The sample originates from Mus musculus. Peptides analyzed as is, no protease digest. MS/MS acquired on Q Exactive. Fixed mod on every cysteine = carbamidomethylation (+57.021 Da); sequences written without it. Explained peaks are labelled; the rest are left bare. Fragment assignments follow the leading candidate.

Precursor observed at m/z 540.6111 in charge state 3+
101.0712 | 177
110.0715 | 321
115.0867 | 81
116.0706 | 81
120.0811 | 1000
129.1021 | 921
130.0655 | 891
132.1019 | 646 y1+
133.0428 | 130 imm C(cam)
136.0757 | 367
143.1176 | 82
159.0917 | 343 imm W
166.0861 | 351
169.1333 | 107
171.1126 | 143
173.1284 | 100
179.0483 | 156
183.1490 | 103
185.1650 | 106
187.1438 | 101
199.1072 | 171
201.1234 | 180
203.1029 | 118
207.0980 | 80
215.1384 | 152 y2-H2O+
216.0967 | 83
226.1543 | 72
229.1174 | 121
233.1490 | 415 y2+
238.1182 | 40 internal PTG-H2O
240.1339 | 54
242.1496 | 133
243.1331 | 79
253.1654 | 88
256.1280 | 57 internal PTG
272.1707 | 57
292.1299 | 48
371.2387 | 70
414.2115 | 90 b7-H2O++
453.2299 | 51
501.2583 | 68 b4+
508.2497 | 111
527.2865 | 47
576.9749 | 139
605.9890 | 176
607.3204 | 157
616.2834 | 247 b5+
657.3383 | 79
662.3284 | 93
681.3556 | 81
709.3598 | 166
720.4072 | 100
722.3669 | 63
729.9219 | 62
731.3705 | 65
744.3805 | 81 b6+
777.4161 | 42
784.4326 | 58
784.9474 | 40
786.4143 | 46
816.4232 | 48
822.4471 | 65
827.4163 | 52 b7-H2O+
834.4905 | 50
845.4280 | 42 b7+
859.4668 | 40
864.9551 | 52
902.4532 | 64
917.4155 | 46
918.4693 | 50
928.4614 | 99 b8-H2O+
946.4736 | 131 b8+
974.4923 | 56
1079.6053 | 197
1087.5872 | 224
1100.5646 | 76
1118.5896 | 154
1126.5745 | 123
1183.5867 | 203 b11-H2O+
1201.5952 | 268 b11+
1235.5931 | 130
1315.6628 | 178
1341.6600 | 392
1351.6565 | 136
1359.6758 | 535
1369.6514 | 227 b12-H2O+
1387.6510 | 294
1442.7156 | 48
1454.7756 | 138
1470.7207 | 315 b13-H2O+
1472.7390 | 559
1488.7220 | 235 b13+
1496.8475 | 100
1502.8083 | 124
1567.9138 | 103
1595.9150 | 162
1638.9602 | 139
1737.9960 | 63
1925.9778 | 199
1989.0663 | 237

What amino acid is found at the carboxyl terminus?
Leucine or isoleucine, written L/I.

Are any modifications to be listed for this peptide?
No modification to report.

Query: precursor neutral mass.
Neutral mass = 3 × (m/z − 1.00728) = 1618.811 Da.

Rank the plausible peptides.
ARLCDKTTPTGWTL
Estimated probability: 99%
Could also be: nothing close

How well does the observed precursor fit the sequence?
Taking 540.6119 as the calculated m/z, the error equals -1.4 ppm.

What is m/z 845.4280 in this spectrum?
The annotation at m/z 845.4280 is b7+, which stands for the first 7 residues (ARLCDKT), charge 1+.